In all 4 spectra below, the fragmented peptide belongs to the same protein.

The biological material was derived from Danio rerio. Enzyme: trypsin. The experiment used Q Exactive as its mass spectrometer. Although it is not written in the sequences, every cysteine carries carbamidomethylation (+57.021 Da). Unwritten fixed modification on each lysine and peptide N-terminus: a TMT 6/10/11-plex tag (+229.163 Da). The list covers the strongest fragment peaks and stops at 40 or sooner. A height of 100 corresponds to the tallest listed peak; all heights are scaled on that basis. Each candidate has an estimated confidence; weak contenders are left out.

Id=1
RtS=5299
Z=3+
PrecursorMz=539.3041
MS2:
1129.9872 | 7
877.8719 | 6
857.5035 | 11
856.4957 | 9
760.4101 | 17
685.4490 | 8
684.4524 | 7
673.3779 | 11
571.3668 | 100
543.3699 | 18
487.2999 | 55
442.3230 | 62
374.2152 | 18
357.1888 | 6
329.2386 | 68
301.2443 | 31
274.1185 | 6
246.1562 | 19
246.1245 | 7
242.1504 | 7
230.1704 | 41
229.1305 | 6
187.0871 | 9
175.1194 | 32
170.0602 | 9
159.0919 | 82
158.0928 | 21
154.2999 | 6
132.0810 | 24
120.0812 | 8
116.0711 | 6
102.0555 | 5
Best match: VLEIGDSWLQAR
Match probability: 99%
Runners-up: -
Assigned peaks:
- y1, 175.1194
- y2, 246.1562
- y3, 374.2152
- y4, 487.2999
- y5, 673.3779
- y6, 760.4101
- b1, 329.2386
- b2, 442.3230
- b3, 571.3668
- b4, 684.4524
- b6, 856.4957
- y1-NH3, 158.0928
- y2-NH3, 229.1305
- y3-NH3, 357.1888
- a1, 301.2443
- a3, 543.3699
- LQ internal, 242.1504
- SW-CO internal, 246.1245
- SW internal, 274.1185
- E immonium, 102.0555
- W immonium, 159.0919
- tag ion, 230.1704

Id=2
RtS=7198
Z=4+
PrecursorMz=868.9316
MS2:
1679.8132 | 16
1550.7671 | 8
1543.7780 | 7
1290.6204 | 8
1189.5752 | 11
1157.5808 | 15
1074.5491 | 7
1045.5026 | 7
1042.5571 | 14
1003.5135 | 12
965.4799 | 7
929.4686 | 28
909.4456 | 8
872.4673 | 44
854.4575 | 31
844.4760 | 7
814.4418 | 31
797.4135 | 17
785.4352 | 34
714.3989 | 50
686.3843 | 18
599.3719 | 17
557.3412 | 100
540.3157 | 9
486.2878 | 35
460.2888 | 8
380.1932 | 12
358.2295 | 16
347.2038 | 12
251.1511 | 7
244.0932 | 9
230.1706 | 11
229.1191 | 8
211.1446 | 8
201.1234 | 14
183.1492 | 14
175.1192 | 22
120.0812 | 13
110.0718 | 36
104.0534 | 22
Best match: QQLDASMADTFLEHLCLLDIDQEPITAR
Match probability: 99%
Runners-up: -
Assigned peaks:
- y1, 175.1192
- y3, 347.2038
- y4, 460.2888
- y5, 557.3412
- y6, 686.3843
- y7, 814.4418
- y8, 929.4686
- y9, 1042.5571
- y10, 1157.5808
- y13, 1543.7780
- b1, 358.2295
- b2, 486.2878
- b3, 599.3719
- b4, 714.3989
- b5, 785.4352
- b6, 872.4673
- b7, 1003.5135
- b8, 1074.5491
- b9, 1189.5752
- b10, 1290.6204
- b12, 1550.7671
- b13, 1679.8132
- b15²⁺, 965.4799
- b16²⁺, 1045.5026
- y5-NH3, 540.3157
- y7-NH3, 797.4135
- b6-H2O, 854.4575
- a6, 844.4760
- PI-CO internal, 183.1492
- LD-CO internal, 201.1234
- PI internal, 211.1446
- LD internal, 229.1191
- DQ internal, 244.0932
- HL internal, 251.1511
- LEH internal, 380.1932
- M immonium, 104.0534
- H immonium, 110.0718
- F immonium, 120.0812
- tag ion, 230.1706

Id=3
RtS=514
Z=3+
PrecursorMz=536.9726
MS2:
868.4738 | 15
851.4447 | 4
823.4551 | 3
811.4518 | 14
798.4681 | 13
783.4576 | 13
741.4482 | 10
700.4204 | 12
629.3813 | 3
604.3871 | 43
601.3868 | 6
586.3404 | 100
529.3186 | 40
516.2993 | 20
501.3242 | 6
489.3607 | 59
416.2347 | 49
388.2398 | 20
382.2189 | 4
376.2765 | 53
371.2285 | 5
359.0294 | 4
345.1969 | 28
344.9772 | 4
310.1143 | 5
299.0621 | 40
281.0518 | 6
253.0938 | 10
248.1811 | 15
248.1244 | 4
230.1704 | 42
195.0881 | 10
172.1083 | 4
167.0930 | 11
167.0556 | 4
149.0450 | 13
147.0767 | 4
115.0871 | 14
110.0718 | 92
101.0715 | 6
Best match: DALGPQGHDIK
Match probability: 99%
Runners-up: -
Assigned peaks:
- y1, 376.2765
- y2, 489.3607
- y3, 604.3871
- y4, 741.4482
- y4²⁺, 371.2285
- y5, 798.4681
- b1, 345.1969
- b2, 416.2347
- b3, 529.3186
- b4, 586.3404
- b6, 811.4518
- b7, 868.4738
- b7-NH3, 851.4447
- a2, 388.2398
- a3, 501.3242
- a6, 783.4576
- GH-CO internal, 167.0930
- GH internal, 195.0881
- HD internal, 253.0938
- GHD internal, 310.1143
- Q immonium, 101.0715
- H immonium, 110.0718
- tag ion, 230.1704

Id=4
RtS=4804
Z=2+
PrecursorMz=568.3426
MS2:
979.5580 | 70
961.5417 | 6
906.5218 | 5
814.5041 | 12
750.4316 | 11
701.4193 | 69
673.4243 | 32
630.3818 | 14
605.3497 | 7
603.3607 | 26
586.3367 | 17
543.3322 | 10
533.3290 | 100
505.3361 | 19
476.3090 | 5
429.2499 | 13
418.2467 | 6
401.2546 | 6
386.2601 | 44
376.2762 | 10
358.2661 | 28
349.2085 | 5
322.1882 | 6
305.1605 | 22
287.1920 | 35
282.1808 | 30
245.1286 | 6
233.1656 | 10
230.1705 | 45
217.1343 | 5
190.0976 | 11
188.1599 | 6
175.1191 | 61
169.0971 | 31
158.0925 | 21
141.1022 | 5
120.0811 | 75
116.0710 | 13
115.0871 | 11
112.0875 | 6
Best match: GVFPALFR
Match probability: 99%
Runners-up: -
Assigned peaks:
- y1, 175.1191
- y2, 322.1882
- y5, 603.3607
- y6, 750.4316
- b1, 287.1920
- b2, 386.2601
- b3, 533.3290
- b4, 630.3818
- b5, 701.4193
- b6, 814.5041
- y1-NH3, 158.0925
- y2-NH3, 305.1605
- y3-NH3, 418.2467
- y5-NH3, 586.3367
- a2, 358.2661
- a3, 505.3361
- a5, 673.4243
- PA-CO internal, 141.1022
- PA internal, 169.0971
- FP-CO internal, 217.1343
- FP internal, 245.1286
- PAL internal, 282.1808
- FPAL internal, 429.2499
- R-NH3 immonium, 112.0875
- F immonium, 120.0811
- tag ion, 230.1705

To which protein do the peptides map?
Pyruvate kinase (pklr, Q7SXK3).

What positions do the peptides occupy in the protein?
QQLDASMADTFLEHLCLLDIDQEPITAR (22-49), VLEIGDSWLQAR (191-202), DALGPQGHDIK (263-273), GVFPALFR (475-482).

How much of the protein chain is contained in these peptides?
59 out of 538 residues (11%).